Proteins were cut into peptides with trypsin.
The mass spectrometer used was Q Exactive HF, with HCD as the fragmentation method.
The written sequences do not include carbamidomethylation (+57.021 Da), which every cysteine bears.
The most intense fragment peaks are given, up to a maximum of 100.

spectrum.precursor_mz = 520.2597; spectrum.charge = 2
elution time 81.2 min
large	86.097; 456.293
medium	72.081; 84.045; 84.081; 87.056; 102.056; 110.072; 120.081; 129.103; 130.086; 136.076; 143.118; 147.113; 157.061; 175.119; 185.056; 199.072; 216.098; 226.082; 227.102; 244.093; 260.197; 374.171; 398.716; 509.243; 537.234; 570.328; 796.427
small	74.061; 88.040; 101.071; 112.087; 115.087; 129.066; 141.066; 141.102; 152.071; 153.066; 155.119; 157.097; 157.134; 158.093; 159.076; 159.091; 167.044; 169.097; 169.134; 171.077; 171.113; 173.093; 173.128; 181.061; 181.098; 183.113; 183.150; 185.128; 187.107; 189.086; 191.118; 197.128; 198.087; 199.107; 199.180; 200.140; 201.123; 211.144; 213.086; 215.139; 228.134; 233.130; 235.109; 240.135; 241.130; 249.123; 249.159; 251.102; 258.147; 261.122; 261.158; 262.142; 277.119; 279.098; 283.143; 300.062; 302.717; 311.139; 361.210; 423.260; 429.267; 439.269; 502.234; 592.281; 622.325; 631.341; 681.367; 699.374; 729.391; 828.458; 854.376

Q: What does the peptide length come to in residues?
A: The peptide is 8 residues long.

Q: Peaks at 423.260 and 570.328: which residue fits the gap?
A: The residue mass of phenylalanine (F) is 147.068, which matches the gap of 147.068.

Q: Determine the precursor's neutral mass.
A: The neutral mass is 1038.505 Da, from (m/z − 1.00728) × 2.

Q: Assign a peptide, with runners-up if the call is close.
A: NEPEFYLK, probability 0.99

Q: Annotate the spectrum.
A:
86.097 immonium L/I
216.098 a2
147.113 y1
102.056 immonium E
136.076 immonium Y
129.103 y1-H2O
120.081 immonium F
374.171 PEF internal
796.427 y6
84.081 immonium K-NH3
130.086 y1-NH3
226.082 b2-H2O
87.056 a1
398.716 y6^2+
260.197 y2
537.234 PEFY internal
244.093 b2
570.328 y4
84.045 immonium E-H2O
423.260 y3
699.374 y5
681.367 y5-H2O